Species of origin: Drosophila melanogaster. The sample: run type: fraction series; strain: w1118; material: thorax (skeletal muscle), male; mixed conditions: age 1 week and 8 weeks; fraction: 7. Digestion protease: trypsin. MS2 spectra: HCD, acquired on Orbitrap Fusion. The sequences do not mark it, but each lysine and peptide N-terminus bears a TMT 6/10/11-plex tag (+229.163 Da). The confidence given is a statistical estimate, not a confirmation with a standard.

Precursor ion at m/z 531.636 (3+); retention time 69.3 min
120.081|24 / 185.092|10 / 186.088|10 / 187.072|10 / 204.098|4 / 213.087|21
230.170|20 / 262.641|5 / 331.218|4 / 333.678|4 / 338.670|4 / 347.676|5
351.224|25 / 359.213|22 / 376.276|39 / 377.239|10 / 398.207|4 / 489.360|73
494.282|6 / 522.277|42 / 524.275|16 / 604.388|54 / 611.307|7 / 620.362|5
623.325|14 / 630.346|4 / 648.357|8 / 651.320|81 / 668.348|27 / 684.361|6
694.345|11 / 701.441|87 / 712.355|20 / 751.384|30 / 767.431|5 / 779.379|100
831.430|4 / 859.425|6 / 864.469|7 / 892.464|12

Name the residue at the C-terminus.
K (lysine).

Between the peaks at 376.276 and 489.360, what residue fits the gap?
The gap amounts to 113.084; the matching residue is leucine or isoleucine (L/I) at residue mass 113.084.

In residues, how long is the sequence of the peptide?
9 residues in total.

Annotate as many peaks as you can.
y1 +K 376.276 | y2 +L 489.360 | y3 +D 604.388 | y4 +P 701.441 | y4++ 351.224 | b1 +E 359.213 | b2 +Y 522.277 | b3 +E 651.320 | b4 +Q 779.379 | b5 +L 892.464 | a1 331.218 | a2 494.282 | a3 623.325 | a4 751.384 | a5 864.469 | PD-CO internal 185.092 | PD internal 213.087 | intact tag 230.170

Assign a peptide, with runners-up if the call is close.
  EYEQLPDLK, probability 99%

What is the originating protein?
IP12282p (CG13657, Q9VBT4), residues 30 to 38.

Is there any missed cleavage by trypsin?
Missed sites: 0.